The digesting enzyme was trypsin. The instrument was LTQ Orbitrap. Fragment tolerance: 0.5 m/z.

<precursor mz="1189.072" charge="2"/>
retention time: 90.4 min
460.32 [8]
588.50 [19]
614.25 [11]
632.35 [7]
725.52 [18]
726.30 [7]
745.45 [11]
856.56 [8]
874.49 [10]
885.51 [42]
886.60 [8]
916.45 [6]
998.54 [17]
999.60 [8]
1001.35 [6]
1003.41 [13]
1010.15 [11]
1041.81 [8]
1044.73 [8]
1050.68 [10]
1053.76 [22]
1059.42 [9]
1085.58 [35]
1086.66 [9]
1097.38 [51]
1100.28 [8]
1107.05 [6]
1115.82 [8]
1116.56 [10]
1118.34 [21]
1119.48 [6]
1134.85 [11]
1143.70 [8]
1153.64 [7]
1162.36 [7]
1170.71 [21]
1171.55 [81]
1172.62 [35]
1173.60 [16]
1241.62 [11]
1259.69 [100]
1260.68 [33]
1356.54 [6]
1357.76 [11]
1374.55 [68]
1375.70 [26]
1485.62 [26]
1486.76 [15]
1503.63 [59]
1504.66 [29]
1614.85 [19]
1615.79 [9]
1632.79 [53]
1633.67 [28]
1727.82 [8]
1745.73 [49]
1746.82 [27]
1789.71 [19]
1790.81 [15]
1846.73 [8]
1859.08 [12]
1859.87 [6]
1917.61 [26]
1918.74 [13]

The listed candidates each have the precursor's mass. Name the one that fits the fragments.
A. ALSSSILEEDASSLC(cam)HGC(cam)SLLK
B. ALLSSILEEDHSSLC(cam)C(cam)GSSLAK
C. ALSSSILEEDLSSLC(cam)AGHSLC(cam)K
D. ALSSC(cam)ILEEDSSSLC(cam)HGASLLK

D (ALSSC(cam)ILEEDSSSLC(cam)HGASLLK). Matching the b and y ions to the spectrum gives 10 for A, 3 for B, 5 for C and 27 for D.

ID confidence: secure, 99%
Ions assigned:
* 460.32 = y4
* 588.50 = y6
* 614.25 = b6-H2O
* 632.35 = b6
* 725.52 = y7
* 745.45 = b7
* 856.56 = b8-H2O
* 874.49 = b8
* 885.51 = y8
* 886.60 = y8 isotope
* 998.54 = y9
* 999.60 = y9 isotope
* 1003.41 = b9
* 1010.15 = y18^2
* 1044.73 = y19-H2O^2
* 1053.76 = y19^2
* 1085.58 = y10
* 1086.66 = y10 isotope
* 1097.38 = y20^2
* 1107.05 = b21-H2O^2
* 1118.34 = b10
* 1119.48 = b10 isotope
* 1153.64 = y21^2
* 1172.62 = y11
* 1173.60 = y11 isotope
* 1241.62 = y12-H2O
* 1259.69 = y12
* 1260.68 = y12 isotope
* 1356.54 = y13-H2O
* 1374.55 = y13
* 1375.70 = y13 isotope
* 1485.62 = y14-H2O
* 1486.76 = y14-H2O isotope
* 1503.63 = y14
* 1504.66 = y14 isotope
* 1632.79 = y15
* 1633.67 = y15 isotope
* 1727.82 = y16-H2O
* 1745.73 = y16
* 1746.82 = y16 isotope
* 1789.71 = b16
* 1790.81 = b16 isotope
* 1846.73 = b17
* 1859.08 = y17
* 1917.61 = b18
* 1918.74 = b18 isotope